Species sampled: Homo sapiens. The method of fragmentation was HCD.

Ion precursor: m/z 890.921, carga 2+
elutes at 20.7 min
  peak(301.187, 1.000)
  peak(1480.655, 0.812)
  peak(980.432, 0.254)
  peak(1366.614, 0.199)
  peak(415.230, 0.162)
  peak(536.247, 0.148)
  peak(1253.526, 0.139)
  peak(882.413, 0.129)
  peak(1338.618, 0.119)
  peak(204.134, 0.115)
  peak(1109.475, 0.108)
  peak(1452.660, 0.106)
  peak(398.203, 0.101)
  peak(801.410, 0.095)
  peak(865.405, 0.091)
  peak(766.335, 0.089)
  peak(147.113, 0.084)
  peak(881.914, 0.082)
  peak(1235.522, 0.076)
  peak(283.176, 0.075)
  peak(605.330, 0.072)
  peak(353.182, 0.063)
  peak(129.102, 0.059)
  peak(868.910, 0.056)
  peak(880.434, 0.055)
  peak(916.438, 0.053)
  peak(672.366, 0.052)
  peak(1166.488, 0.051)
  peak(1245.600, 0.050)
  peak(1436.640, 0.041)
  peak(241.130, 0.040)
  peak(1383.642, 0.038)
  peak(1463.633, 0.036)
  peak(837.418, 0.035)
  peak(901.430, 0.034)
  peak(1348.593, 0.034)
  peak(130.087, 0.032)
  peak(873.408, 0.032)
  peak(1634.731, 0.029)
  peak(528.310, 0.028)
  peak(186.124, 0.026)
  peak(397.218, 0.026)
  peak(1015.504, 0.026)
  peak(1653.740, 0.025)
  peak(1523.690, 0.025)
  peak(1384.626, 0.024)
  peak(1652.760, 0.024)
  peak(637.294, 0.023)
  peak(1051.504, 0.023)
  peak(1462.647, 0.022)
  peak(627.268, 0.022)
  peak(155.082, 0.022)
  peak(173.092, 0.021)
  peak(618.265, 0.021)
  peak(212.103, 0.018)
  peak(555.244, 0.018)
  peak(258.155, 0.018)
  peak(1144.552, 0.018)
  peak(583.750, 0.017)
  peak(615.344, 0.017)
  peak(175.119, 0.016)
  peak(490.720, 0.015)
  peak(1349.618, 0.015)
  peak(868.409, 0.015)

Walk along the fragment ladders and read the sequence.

The uncharged mass of the precursor at m/z 890.921 (2+) is 1779.827 Da.

y ions: C-terminus first, starting mass water plus a proton (19.018):
y1 147.113: +128.095 = K
y2 204.134: +57.021 = G
y3 301.187: +97.053 = P
y4 415.230: +114.043 = N
y5 528.310: +113.080 = L/I
y6 615.344: +87.034 = S
y7 672.366: +57.022 = G
y8 801.410: +129.044 = E
y9 916.438: +115.028 = D
y10 1015.504: +99.066 = V
y11 1144.552: +129.048 = E
y12 1245.600: +101.048 = T
y14 1523.690: +278.090 = a gap that may be D + Y, or F + M, or M + M(+15.99) (this step gives no order)
From: last y ion; to: whole peptide (MH+); difference: 257.14 = a gap that may be E + K, or R + T (this step gives no order)

Stepping through the b ions from the N-terminus, beginning from a proton (1.007):
b2 258.155: +257.148 = a gap that may be E + K, or R + T (this step gives no order)
b4 536.247: +278.092 = a gap that may be D + Y, or F + M, or M + M(+15.99) (this step gives no order)
b5 637.294: +101.047 = T
b6 766.335: +129.041 = E
b7 865.405: +99.070 = V
b8 980.432: +115.027 = D
b9 1109.475: +129.043 = E
b10 1166.488: +57.013 = G
b11 1253.526: +87.038 = S
b12 1366.614: +113.088 = L/I
b13 1480.655: +114.041 = N
b15 1634.731: +154.076 = a gap that may be G + P (this step gives no order)
Between the last b ion and the whole peptide (MH+ - H2O): 128.09 = K

Together the steps give [257.148 Da][278.092 Da]TEVDEGSLNPGK, with each open stretch written as its mass. L = Leu or Ile.

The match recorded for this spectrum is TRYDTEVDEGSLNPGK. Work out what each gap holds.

TR weighs 257.149, for the gap of 257.148.
YD weighs 278.090, for the gap of 278.092.
Total: 1779.828 Da calculated, 1779.827 Da from the precursor.

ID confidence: 99%
Matched peaks:
y1+ 147.113
y2+ 204.134
y3+ 301.187
y4+ 415.230
y5+ 528.310
y6+ 615.344
y7+ 672.366
y8+ 801.410
y9+ 916.438
y10+ 1015.504
y11+ 1144.552
y12+ 1245.600
y14+ 1523.690
b2+ 258.155
b4+ 536.247
b5+ 637.294
b6+ 766.335
b7+ 865.405
b8+ 980.432
b8++ 490.720
b9+ 1109.475
b9++ 555.244
b10+ 1166.488
b10++ 583.750
b11+ 1253.526
b11++ 627.268
b12+ 1366.614
b13+ 1480.655
b15+ 1634.731
y1-H2O+ 129.102
y1-NH3+ 130.087
y2-H2O+ 186.124
y3-H2O+ 283.176
y4-H2O+ 397.218
y4-NH3+ 398.203
b2-NH3+ 241.130
b11-H2O+ 1235.522
b11-H2O++ 618.265
b12-H2O+ 1348.593
b13-H2O+ 1462.647
b13-NH3+ 1463.633
a12+ 1338.618
a13+ 1452.660
parent-H2O++ 881.914
parent-NH3++ 882.413
internal-PG 155.082
internal-NP 212.103